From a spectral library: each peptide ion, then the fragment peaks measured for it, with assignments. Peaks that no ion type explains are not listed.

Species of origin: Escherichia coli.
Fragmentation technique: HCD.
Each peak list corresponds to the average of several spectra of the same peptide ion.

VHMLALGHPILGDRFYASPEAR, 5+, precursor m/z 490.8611
	175.120	48 <y1>
	183.151	34 <int PI-CO>
	195.090	24 <int GH>
	211.146	20 <int PI>
	236.631	63 <y4^2>
	237.136	98 <b2>
	246.158	76 <y2>
	308.173	19 <int LGH>
	368.177	62 <b3>
	375.201	43 <y3>
	472.255	83 <y4>
	481.262	30 <b4>
	552.301	19 <b5>
	559.288	15 <y5>
	631.343	95 <b17^3>
	634.807	18 <y11^2>
	796.421	100 <y14^2>
	817.426	24 <p^3>
Match confidence: 0.99

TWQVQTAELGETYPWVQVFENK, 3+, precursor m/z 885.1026
	101.072	21 <imm. Q>
	102.056	9 <imm. E>
	120.081	34 <imm. F>
	129.103	16 <y1-H2O>
	136.076	100 <imm. Y>
	159.092	14 <imm. W>
	173.092	13 <int TA>
	187.072	12 <int GE>
	256.145	20 <int PW-CO>
	260.140	24 <a2>
	261.157	22 <y2>
	284.140	35 <int PW>
	288.135	27 <b2>
	372.189	8 <y3-H2O>
	383.212	13 <int PWV>
	390.199	9 <y3>
	416.193	24 <b3>
	511.268	21 <int PWVQ>
	515.262	12 <b4>
	537.268	27 <y4>
	573.802	25 <y9^2>
	610.336	16 <int PWVQV>
	636.337	18 <y5>
	747.370	12 <y6-NH3>
	764.396	20 <y6>
	863.465	26 <y7>
	944.449	13 <b8>
	1049.543	14 <y8>
	1146.597	81 <y9>
	1309.657	9 <y10>
Match confidence: 0.99